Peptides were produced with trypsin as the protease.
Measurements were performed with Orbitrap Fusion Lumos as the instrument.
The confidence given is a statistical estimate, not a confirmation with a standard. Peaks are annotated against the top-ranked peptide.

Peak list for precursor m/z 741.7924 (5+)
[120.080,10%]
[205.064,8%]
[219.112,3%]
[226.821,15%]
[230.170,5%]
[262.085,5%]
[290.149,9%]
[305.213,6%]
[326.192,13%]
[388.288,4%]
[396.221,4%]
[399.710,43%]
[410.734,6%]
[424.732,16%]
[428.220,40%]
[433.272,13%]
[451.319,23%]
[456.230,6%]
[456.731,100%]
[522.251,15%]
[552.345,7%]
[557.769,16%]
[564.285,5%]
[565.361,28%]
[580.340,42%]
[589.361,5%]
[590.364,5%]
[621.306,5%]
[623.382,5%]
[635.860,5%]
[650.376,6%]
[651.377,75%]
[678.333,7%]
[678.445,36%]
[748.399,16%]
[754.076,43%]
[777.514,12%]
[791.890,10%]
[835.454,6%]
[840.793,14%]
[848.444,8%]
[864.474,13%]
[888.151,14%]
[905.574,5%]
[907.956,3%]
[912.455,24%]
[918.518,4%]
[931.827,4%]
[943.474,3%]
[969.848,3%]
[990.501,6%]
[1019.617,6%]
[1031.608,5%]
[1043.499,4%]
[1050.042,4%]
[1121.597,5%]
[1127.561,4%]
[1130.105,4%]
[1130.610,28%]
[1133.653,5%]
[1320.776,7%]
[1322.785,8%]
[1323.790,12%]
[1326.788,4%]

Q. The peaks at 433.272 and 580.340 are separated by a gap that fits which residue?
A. Observed difference: 147.068. Matching residue: phenylalanine (F). Residue mass: 147.068.

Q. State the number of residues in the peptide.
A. Number of residues: 26.

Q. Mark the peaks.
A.
y1 +K[+304.2071] 451.319
y2 +N 565.361
y3 +L 678.445
y4 +V 777.514
y5 +Q 905.574
y6 +N 1019.617
y7 +N 1133.653
y8(2+) +H 635.860
y14(2+) 1130.610
y14(3+) 754.076
y16(3+) +FI 840.793
y17(3+) +A 864.474
y18(3+) +A 888.151
y19(3+) +M 931.827
y21(3+) +GG 969.848
b2 +[+304.2071]-GA 433.272
b3 +F 580.340
b4 +A 651.377
b7 +M[+15.9949]GG 912.455
b8 +M 1043.499
y14-18(2+) 1121.597
a3 552.345
a4 623.382
internal-M[+15.9949]G 205.064
internal-AF 219.112
internal-M[+15.9949]GG 262.085
internal-AFA 290.149
internal-PSK[+304.2071]DEE 990.501
immonium F 120.080
cleaved tag 305.213

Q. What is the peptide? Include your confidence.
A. [+304.2071]-GAFAM[+15.9949]GGMAAFIPSK[+304.2071]DEEHNNQVLNK[+304.2071] 99%

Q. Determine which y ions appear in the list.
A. y1, y2, y3, y4, y5, y6, y7, y8, y14, y16, y17, y18, y19 and y21.